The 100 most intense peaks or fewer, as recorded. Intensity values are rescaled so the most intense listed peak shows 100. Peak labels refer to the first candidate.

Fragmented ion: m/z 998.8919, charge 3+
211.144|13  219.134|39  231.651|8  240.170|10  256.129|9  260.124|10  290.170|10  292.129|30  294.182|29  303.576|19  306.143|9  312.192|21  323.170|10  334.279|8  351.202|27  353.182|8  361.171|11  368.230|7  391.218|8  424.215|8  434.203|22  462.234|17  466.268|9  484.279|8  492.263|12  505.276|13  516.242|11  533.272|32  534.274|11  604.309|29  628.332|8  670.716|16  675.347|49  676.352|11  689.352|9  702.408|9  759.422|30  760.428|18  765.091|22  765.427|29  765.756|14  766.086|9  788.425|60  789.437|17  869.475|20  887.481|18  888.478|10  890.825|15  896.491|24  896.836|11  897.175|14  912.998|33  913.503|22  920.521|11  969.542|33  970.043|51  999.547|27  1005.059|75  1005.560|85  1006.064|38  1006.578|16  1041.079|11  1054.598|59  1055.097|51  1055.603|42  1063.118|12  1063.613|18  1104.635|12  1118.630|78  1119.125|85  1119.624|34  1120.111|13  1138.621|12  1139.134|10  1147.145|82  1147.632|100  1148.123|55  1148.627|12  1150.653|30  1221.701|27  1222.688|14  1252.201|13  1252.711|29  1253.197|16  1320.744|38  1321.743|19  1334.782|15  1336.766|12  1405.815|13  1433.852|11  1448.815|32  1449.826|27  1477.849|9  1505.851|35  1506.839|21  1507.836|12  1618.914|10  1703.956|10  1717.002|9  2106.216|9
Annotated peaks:
  219.13 y2
  290.17 y3
  391.22 y4
  492.26 y5
  702.41 y7
  759.42 y8
  887.48 y9
  897.18 y27+++
  306.14 b3
  434.20 b4
  533.27 b5
  604.31 b6
  675.35 b7
  788.43 b8
  913.00 b18++
  969.54 b19++
  1005.06 b20++
  1054.60 b21++
  1118.63 b22++
  1147.15 b23++
  1252.20 b25++
  869.48 y9-H2O
  1222.69 y25-H2O++
  1336.77 y27-NH3++
  516.24 b5-NH3
  1138.62 b23-NH3++
  505.28 a5
  760.43 a8
  211.14 LP internal
  260.12 TAS internal
  292.13 YQ internal
  294.18 PLT-H2O internal
  312.19 PLT internal
  361.17 TTAS internal
  462.23 AYQV internal
  484.28 PLTTA internal
  534.27 b5 M+1
  676.35 b7 M+1
  888.48 y9 M+1
  913.50 b18++ M+1
  970.04 b19++ M+1
  1005.56 b20++ M+1
  1006.06 b20++ M+2
  1055.10 b21++ M+1
  1055.60 b21++ M+2
  1119.13 b22++ M+1
  1119.62 b22++ M+2
  1252.71 b25++ M+1
Candidate sequences:
* AAYQVAALPKGGRVEIEAIAVQGPLTTASL (firm, 99%)
Matched intensity: 60% | Bond coverage: 16 of 29 | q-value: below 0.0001 | Taxon: Bos taurus | Order not shown by the fragments: A1-Y3, P9-A18, P24-L25, S29-L30

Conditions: The sample material stems from Bos taurus. Conditions of this sample: strain: German Holstein; material: kidney cortex and medulla; medium: total mixed ration, 15% crude protein. The digestion used trypsin. The data come from Q Exactive HF.